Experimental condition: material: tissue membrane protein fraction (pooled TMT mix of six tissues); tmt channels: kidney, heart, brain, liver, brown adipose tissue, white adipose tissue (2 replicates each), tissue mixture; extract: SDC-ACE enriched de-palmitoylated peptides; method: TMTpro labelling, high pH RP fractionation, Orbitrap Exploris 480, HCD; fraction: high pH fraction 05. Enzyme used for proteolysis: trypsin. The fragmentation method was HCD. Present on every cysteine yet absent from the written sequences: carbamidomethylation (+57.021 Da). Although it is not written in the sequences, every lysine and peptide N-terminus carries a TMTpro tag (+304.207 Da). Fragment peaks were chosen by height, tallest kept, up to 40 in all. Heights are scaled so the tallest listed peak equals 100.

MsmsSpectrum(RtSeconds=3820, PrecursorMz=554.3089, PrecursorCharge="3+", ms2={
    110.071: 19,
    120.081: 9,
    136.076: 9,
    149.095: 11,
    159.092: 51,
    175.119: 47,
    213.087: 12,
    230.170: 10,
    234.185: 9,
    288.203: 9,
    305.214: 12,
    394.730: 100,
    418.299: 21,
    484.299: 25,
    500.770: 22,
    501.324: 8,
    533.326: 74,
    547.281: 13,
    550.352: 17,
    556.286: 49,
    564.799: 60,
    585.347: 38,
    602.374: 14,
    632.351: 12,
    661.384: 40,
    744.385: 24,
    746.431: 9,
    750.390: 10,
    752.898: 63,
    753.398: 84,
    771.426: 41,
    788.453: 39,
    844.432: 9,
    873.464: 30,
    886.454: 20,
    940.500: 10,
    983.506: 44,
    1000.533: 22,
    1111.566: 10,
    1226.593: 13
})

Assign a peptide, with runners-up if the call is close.
LDQPDWTGRLR
Confidence: almost certain

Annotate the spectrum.
| m/z | ion |
|---|---|
| 159.092 | imm W |
| 175.119 | y1 |
| 213.087 | internal PD |
| 288.203 | y2 |
| 305.214 | whole tag |
| 394.730 | y6^2 |
| 418.299 | b1 |
| 484.299 | y4-NH3 |
| 500.770 | y8^2 |
| 501.324 | y4 |
| 533.326 | b2 |
| 556.286 | y9-NH3^2 |
| 564.799 | y9^2 |
| 585.347 | y5-NH3 |
| 602.374 | y5 |
| 661.384 | b3 |
| 771.426 | y6-NH3 |
| 788.453 | y6 |
| 873.464 | b5 |
| 886.454 | y7-NH3 |
| 983.506 | y8-NH3 |
| 1000.533 | y8 |
| 1111.566 | y9-NH3 |
| 1226.593 | y10-NH3 |

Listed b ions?
b1, b2, b3 and b5.